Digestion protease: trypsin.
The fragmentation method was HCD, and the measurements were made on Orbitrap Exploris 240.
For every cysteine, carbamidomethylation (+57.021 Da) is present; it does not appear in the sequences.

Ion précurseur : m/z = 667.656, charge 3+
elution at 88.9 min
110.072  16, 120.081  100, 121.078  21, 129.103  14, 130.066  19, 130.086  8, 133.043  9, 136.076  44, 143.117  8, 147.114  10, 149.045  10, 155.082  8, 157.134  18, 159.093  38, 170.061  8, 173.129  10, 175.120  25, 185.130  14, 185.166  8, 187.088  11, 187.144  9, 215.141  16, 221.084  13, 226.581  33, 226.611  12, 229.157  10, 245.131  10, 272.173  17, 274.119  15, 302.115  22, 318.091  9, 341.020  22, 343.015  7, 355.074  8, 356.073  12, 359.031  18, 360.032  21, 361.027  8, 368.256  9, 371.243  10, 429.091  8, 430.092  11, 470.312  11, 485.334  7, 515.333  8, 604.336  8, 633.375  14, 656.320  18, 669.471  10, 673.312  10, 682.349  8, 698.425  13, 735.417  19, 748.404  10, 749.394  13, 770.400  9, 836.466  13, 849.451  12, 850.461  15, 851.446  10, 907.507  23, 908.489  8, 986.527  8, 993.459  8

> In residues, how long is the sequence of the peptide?
A total of 16 residues.

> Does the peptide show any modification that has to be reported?
Negative.

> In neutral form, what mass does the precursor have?
1999.946 Da. Working: subtract the proton mass 1.00728 from the m/z, then multiply by 3.

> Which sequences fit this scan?
DWLACYETLTDYVVPR 0.99

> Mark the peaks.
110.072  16 [unknown], 120.081  100 [unknown], 121.078  21 [unknown], 129.103  14 [unknown], 130.066  19 [unknown], 130.086  8 [unknown], 133.043  9 [imm C(cam)], 136.076  44 [imm Y], 143.117  8 [unknown], 147.114  10 [unknown], 149.045  10 [unknown], 155.082  8 [unknown], 157.134  18 [unknown], 159.093  38 [imm W], 170.061  8 [unknown], 173.129  10 [unknown], 175.120  25 [y1], 185.130  14 [unknown], 185.166  8 [unknown], 187.088  11 [unknown], 187.144  9 [unknown], 215.141  16 [unknown], 221.084  13 [unknown], 226.581  33 [unknown], 226.611  12 [unknown], 229.157  10 [unknown], 245.131  10 [unknown], 272.173  17 [y2], 274.119  15 [a2], 302.115  22 [b2], 318.091  9 [unknown], 341.020  22 [unknown], 343.015  7 [unknown], 355.074  8 [unknown], 356.073  12 [unknown], 359.031  18 [unknown], 360.032  21 [unknown], 361.027  8 [unknown], 368.256  9 [unknown], 371.243  10 [y3], 429.091  8 [unknown], 430.092  11 [unknown], 470.312  11 [y4], 485.334  7 [unknown], 515.333  8 [unknown], 604.336  8 [unknown], 633.375  14 [y5], 656.320  18 [unknown], 669.471  10 [unknown], 673.312  10 [unknown], 682.349  8 [unknown], 698.425  13 [unknown], 735.417  19 [unknown], 748.404  10 [y6], 749.394  13 [unknown], 770.400  9 [unknown], 836.466  13 [unknown], 849.451  12 [y7], 850.461  15 [unknown], 851.446  10 [unknown], 907.507  23 [unknown], 908.489  8 [unknown], 986.527  8 [unknown], 993.459  8 [unknown]

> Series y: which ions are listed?
y1, y2, y3, y4, y5, y6 and y7.

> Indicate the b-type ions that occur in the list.
b2.

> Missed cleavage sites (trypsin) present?
No missed sites.